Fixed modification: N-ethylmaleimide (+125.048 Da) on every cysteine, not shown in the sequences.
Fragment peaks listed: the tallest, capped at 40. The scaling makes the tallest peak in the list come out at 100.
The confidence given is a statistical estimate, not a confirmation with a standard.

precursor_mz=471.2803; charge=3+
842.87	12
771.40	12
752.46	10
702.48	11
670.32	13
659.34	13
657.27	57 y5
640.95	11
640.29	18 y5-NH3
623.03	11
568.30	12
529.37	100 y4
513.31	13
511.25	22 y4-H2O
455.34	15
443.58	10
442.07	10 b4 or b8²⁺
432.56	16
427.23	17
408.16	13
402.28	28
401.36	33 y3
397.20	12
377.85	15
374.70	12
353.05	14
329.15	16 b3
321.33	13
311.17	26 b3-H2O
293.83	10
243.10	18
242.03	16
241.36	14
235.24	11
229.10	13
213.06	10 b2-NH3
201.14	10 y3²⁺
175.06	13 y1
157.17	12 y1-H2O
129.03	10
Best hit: QTVLEALQQLIR
Est. probability: 99%
Modifications: none | Formula: C62H110N18O19 | Calculated mass: 1410.8195 Da | Mass error: -0.3 ppm | Explained intensity: 46% | Bonds covered: 5 of 11 | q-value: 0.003 | Residues whose order the peaks leave open: Q1-V3, L4-L7

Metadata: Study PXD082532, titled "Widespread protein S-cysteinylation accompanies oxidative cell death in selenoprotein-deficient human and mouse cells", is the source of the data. The study covers Homo sapiens and Mus musculus. Recorded for this sample: extract: in-gel tryptic digest. The sample was digested using trypsin. Setup: Orbitrap Fusion Lumos, HCD. Fragment m/z values are accurate only to about 0.5.